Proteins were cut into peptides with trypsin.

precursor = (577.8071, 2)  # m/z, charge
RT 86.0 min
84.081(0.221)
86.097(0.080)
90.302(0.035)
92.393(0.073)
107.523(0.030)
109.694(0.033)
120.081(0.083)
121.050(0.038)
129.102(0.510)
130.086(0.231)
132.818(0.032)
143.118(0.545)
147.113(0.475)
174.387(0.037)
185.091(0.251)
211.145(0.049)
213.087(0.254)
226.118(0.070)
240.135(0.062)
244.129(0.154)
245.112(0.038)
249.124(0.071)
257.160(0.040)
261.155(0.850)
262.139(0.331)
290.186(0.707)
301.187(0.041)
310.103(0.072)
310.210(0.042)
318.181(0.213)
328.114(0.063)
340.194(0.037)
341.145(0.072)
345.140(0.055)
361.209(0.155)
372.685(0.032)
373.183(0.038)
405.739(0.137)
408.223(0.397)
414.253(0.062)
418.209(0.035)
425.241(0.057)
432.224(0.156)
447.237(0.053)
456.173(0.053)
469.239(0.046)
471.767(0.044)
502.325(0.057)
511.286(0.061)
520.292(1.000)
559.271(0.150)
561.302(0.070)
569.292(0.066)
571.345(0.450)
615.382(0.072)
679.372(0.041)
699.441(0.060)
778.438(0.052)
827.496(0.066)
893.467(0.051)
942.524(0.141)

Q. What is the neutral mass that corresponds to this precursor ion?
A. 1153.600 Da = 2 × (m/z − 1.00728).

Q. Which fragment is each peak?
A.
- 84.081: imm K-NH3
- 86.097: imm L/I
- 129.102: y1-H2O
- 130.086: y1-NH3
- 147.113: y1
- 185.091: a2
- 211.145: internal-PI
- 213.087: b2
- 244.129: y2-H2O
- 245.112: y2-NH3
- 257.160: internal-QK
- 262.139: y2
- 310.103: b3-H2O
- 310.210: internal-PIV
- 328.114: b3
- 341.145: internal-PDQ
- 361.209: y3
- 405.739: y7-NH3(2+)
- 414.253: y7(2+)
- 425.241: internal-PIVD
- 447.237: b8(2+)
- 456.173: b4
- 469.239: internal-PDQK
- 471.767: y8(2+)
- 511.286: y9-H2O(2+)
- 520.292: y9(2+)
- 569.292: precursor-NH3(2+)
- 571.345: y5
- 679.372: internal-PDQKPI
- 699.441: y6
- 827.496: y7
- 893.467: b8
- 942.524: y8

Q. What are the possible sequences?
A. DPDQKPIVDK (0.99)

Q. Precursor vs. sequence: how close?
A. Computed m/z 577.8062, giving +1.5 ppm error.

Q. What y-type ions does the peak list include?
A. y1, y2, y3, y5, y6, y7, y8 and y9.